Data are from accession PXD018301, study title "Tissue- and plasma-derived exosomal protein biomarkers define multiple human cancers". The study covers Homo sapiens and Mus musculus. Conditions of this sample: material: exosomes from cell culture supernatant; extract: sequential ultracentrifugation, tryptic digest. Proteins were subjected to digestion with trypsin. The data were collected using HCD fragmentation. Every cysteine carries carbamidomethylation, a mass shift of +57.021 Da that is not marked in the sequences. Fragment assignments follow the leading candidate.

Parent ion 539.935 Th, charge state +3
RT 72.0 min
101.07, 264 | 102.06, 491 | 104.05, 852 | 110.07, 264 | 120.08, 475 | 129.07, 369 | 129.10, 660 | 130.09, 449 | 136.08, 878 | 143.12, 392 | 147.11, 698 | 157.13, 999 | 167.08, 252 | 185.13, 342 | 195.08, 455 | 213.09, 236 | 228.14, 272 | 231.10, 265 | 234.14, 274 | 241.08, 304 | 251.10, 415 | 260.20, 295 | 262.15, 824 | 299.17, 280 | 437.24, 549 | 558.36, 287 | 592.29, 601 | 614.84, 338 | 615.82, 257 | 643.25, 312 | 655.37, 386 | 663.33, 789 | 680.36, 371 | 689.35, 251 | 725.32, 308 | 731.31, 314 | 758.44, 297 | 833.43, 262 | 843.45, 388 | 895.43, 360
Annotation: 101.07 = imm Q | 102.06 = a1 | 104.05 = imm M | 129.10 = y1-H2O | 130.09 = y1-NH3 | 147.11 = y1 | 231.10 = a2 | 241.08 = b2-H2O | 260.20 = y2 | 299.17 = int(LNA) | 558.36 = y5 | 614.84 = y11++ | 643.25 = b5-H2O | 680.36 = y12++ | 758.44 = y7
Likeliest peptide: EEMDRAQAELNALK (90%)
PTMs: none
Molecular formula: C66H112N20O25S
Calculated mass: 1616.7828 Da
Bonds covered: 6 of 13
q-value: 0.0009
Taxon: Homo sapiens
Precursor neutral mass: 1616.783 Da